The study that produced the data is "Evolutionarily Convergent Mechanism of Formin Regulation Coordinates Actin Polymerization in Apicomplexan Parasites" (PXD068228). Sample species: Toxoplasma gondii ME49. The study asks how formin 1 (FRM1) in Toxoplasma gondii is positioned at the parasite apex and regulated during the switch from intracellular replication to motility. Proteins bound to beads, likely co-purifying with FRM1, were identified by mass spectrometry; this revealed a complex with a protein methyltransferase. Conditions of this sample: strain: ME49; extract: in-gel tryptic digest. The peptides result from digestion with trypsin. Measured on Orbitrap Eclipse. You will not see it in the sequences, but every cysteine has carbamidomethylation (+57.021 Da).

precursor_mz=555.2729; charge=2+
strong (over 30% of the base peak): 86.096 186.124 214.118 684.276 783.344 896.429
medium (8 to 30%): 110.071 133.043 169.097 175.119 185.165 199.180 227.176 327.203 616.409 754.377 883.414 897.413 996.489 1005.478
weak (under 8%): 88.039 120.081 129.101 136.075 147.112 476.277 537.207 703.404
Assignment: NVIVFCSDR 0.99
Mods: only the fixed ones
Calculated monoisotopic mass: 1108.5335 Da
Error: -2.1 ppm
Explained intensity: 72%
Cleavages seen: 5 of 8
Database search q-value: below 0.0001
From protein: Activating signal cointegrator 1 complex subunit 3 family 1 ASCC3L1, putative (TGME49_223390, S8G5E6)
Protein's organism: Toxoplasma gondii
Observed mass: 1108.531 Da
Annotation:
y(1)	175.119
y(4)	537.207
y(5)	684.276
y(6)	783.344
y(7)	896.429
b(2)	214.118
b(3)	327.203
a(2)	186.124
immonium L/I	86.096
immonium D	88.039
immonium F	120.081
immonium C(cam)	133.043